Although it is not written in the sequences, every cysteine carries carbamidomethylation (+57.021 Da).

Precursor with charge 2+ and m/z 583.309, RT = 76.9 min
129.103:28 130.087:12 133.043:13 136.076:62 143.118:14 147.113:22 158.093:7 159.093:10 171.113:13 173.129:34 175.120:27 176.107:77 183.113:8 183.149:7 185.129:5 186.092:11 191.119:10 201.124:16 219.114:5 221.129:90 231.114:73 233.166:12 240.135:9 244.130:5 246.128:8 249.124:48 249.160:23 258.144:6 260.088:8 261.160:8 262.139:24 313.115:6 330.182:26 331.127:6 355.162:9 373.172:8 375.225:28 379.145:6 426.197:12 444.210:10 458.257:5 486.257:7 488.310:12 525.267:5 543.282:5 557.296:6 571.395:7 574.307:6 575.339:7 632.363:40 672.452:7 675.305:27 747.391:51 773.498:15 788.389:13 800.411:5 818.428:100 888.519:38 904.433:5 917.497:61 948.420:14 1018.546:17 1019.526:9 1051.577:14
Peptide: FTVADGSLLDK
Certainty: near certain
Modified residues: none
Calculated mass: 1164.6027 Da
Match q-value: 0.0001
Source protein: Phosphoribosylformylglycinamidine synthase (A0A8R1WNH8)
Location: 1237-1247
Taxon: Bombyx mori
Observed mass: 1164.603 Da
Annotation:
129.10	y1-H2O
130.09	y1-NH3
143.12	internal VA-CO
147.11	y1
171.11	internal VA
173.13	internal TV-CO
183.11	internal TV-H2O
201.12	internal TV
221.13	a2
231.11	b2-H2O
240.14	internal GSL-H2O
244.13	y2-H2O
249.12	b2
258.14	internal GSL
260.09	internal DGS
262.14	y2
330.18	b3-H2O
331.13	internal ADGS
373.17	internal DGSL
375.23	y3
488.31	y4
574.31	parent-H2O(2+)
575.34	y5
632.36	y6
747.39	y7
800.41	y8-H2O
818.43	y8
917.50	y9
1018.55	y10

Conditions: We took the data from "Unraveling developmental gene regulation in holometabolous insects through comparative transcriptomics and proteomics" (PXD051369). The analysed material came from Bombyx mori. Conditions of this sample: material: whole animal; time: pupa, day 3 post-pupation; stage: pupa. Cleavage enzyme: trypsin. Run on Orbitrap Exploris 480, fragmented with HCD.